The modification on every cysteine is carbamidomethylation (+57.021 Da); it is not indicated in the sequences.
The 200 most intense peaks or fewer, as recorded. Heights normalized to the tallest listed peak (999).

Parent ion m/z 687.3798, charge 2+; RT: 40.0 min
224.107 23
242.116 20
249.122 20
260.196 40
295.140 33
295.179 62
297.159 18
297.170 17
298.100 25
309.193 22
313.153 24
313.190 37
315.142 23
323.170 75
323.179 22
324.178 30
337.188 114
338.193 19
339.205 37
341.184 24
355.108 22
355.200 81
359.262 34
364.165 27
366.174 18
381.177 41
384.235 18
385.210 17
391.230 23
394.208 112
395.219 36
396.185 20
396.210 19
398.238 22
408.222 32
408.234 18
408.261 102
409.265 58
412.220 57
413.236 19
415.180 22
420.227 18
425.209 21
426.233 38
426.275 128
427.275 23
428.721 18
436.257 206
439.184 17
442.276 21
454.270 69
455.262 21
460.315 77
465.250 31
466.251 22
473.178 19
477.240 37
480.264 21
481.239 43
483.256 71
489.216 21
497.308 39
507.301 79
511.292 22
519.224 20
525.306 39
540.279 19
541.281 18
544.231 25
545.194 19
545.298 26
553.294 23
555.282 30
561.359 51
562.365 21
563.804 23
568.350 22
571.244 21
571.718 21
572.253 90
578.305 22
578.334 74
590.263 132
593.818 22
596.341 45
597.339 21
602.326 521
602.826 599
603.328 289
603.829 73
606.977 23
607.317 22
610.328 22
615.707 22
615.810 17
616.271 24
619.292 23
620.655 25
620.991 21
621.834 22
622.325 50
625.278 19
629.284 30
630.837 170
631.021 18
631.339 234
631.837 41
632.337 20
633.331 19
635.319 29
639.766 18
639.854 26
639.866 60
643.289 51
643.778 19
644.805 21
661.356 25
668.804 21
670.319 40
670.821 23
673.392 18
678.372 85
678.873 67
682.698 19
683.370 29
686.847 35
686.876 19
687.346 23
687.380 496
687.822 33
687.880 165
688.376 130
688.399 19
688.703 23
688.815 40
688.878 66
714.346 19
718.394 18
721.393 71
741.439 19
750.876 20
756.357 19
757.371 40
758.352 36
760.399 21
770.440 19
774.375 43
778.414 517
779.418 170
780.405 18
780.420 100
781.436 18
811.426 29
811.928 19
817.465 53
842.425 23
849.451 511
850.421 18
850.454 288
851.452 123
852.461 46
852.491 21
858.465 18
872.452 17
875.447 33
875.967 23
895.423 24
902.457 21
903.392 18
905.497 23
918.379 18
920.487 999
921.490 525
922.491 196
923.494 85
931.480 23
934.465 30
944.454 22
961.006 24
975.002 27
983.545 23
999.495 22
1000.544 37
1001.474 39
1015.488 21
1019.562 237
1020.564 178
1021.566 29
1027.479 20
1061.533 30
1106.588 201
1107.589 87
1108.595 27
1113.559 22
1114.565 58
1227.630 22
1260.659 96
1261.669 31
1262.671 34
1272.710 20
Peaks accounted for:
* 242.116 = internal-GPS
* 260.196 = y2
* 337.188 = b4-H2O
* 338.193 = b4-H2O 13C
* 341.184 = internal-GPSV
* 355.200 = b4
* 426.233 = internal-PSVAA
* 426.275 = a5
* 427.275 = a5 13C
* 436.257 = b5-H2O
* 454.270 = b5
* 460.315 = y4
* 483.256 = internal-PSVAAG
* 497.308 = a6
* 507.301 = b6-H2O
* 525.306 = b6
* 561.359 = y5
* 562.365 = y5 13C
* 568.350 = a7
* 578.334 = b7-H2O
* 593.818 = y12-NH3²⁺
* 596.341 = b7
* 602.326 = y12²⁺
* 602.826 = y12²⁺ 13C
* 603.328 = y12²⁺ 13C2
* 603.829 = y12²⁺ 13C3
* 621.834 = y13-H2O²⁺
* 622.325 = y13-NH3²⁺
* 630.837 = y13²⁺
* 631.339 = y13²⁺ 13C
* 631.837 = y13²⁺ 13C2
* 632.337 = y13²⁺ 13C3
* 678.372 = prec-H2O²⁺
* 678.873 = prec-H2O²⁺ 13C
* 687.380 = prec²⁺
* 687.880 = prec²⁺ 13C
* 688.376 = prec²⁺ 13C2
* 721.393 = y6
* 760.399 = y7-H2O
* 778.414 = y7
* 779.418 = y7 13C
* 780.420 = y7 13C2
* 849.451 = y8
* 850.454 = y8 13C
* 851.452 = y8 13C2
* 852.461 = y8 13C3
* 920.487 = y9
* 921.490 = y9 13C
* 922.491 = y9 13C2
* 923.494 = y9 13C3
* 1001.474 = b11
* 1019.562 = y10
* 1020.564 = y10 13C
* 1021.566 = y10 13C2
* 1106.588 = y11
* 1107.589 = y11 13C
* 1108.595 = y11 13C2
* 1114.565 = b12
* 1227.630 = b13
* 1260.659 = y13
* 1261.669 = y13 13C
* 1262.671 = y13 13C2
Peptide matches:
1. IGPSVAAGCTSIIK: 0.99
Mass error: +4.8 ppm | Explained intensity: 70% | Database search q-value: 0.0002 | Precursor neutral mass: 1372.745 Da

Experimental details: Organism(s): Adineta vaga. The sample: material: whole animal soluble protein extract. Enzymatic digestion was performed using trypsin. Analysis was carried out on timsTOF Pro.